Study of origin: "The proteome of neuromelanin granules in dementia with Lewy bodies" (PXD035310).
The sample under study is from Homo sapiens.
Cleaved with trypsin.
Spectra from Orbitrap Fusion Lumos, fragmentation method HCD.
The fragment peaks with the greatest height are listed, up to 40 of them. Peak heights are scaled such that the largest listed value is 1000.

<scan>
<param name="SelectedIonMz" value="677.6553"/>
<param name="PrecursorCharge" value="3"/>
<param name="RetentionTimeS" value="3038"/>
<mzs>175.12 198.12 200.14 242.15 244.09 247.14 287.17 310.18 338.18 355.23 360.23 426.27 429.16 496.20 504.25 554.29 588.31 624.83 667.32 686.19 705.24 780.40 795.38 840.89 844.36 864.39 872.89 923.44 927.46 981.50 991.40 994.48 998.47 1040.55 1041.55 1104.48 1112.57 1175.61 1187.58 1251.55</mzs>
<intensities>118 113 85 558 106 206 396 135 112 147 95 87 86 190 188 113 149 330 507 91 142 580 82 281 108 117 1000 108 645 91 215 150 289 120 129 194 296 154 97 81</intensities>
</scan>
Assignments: 872.89 (y14²⁺), 927.46 (y7), 780.40 (y6), 667.32 (y5), 287.17 (b2), 840.89 (y14-CH4SO²⁺), 991.40 (b8), 1104.48 (b9), 496.20 (b8²⁺), 504.25 (y4), 705.24 (PSDEEM[Oxidation] internal), 310.18 (y2), 1041.55 (y8 iso1), 1040.55 (y8), 844.36 (b7), 1187.58 (y9), 429.16 (PSDE internal), 1251.55 (b10)
Peptide call: [Carbamidomethyl]-TKPSDEEM[Oxidation]LFIYGHYK
Match probability: 40%
Lower-ranked matches: TK[Carbamidomethyl]PSDEEM[Oxidation]LFIYGHYK, probability 25%
Same sequence; the site is what is uncertain.
Neutral mass: 2029.944 Da